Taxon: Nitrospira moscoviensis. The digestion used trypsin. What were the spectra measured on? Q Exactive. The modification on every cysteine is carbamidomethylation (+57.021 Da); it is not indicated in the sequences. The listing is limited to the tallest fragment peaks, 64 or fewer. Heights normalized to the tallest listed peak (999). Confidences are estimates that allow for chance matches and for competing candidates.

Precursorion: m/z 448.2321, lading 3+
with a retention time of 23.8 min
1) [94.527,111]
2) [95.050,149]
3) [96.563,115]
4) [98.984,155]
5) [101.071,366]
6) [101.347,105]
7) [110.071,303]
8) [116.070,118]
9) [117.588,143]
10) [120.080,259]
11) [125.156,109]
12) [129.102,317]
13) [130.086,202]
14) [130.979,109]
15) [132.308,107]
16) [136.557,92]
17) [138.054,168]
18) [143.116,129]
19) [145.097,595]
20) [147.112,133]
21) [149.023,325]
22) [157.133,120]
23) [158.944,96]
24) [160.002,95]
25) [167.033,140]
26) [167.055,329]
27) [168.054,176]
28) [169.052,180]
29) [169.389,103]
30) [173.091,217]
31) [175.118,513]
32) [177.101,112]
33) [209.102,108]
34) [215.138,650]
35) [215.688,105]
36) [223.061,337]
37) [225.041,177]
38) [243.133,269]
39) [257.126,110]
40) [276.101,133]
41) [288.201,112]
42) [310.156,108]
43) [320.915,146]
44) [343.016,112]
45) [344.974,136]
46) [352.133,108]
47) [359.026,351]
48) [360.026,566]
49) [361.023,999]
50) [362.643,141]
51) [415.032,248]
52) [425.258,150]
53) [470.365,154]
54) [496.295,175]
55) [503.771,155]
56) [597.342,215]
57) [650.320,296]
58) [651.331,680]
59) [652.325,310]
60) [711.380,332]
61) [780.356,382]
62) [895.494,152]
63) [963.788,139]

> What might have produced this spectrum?
TAM[Oxidation]QALNTAHLR (99%)

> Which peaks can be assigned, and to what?
101.071  imm(Q)
110.071  imm(H)
145.097  a2
173.091  b2
175.118  y1
288.201  y2
425.258  y3
496.295  y4
503.771  y9-17^2
597.342  y5
711.380  y6

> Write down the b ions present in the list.
b2.

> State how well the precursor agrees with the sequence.
The expected m/z is 448.2347, making the error -5.8 ppm.

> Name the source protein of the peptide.
Putative Cytochrome P450 (NITMOv2_0520, A0A0K2G7L5), residues 131 to 142.